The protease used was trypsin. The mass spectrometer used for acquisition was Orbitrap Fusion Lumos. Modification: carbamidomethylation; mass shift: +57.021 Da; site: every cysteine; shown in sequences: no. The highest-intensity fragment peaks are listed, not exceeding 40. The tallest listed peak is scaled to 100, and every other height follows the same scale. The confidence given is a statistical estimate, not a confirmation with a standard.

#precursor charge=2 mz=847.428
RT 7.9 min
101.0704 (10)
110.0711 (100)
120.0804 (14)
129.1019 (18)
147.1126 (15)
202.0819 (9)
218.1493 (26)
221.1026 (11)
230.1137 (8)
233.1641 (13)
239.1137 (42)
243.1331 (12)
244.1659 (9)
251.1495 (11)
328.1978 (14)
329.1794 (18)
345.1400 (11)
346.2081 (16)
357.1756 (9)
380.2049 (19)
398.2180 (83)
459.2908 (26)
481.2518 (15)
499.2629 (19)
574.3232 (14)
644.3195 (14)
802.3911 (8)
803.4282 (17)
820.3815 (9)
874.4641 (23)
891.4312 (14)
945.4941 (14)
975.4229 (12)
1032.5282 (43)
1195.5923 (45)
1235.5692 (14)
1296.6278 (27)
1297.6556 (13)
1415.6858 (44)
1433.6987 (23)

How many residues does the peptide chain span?
Residues: 15.

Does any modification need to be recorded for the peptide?
No, nothing to report.

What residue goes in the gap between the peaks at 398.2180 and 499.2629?
Spacing 101.0449 -> threonine (T), residue mass 101.0477.

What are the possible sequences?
{"FLHTYSAATQDLQAK": "99%"}

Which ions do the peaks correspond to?
imm. Q = 101.07 | imm. H = 110.07 | imm. F = 120.08 | y1-H2O = 129.10 | y1 = 147.11 | y2 = 218.15 | HT-H2O internal = 221.10 | TQ internal = 230.11 | a2 = 233.16 | HT internal = 239.11 | LH internal = 251.15 | y3-H2O = 328.20 | y3-NH3 = 329.18 | TQD internal = 345.14 | y3 = 346.21 | QDL internal = 357.18 | b3-H2O = 380.20 | b3 = 398.22 | y4 = 459.29 | b4-H2O = 481.25 | b4 = 499.26 | y5 = 574.32 | b5-H2O = 644.32 | b7-H2O = 802.39 | y7 = 803.43 | y8 = 874.46 | b8 = 891.43 | y9 = 945.49 | y10 = 1032.53 | y11 = 1195.59 | b11 = 1235.57 | y12 = 1296.63 | y13-H2O = 1415.69 | y13 = 1433.70

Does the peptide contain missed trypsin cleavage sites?
No missed cleavages.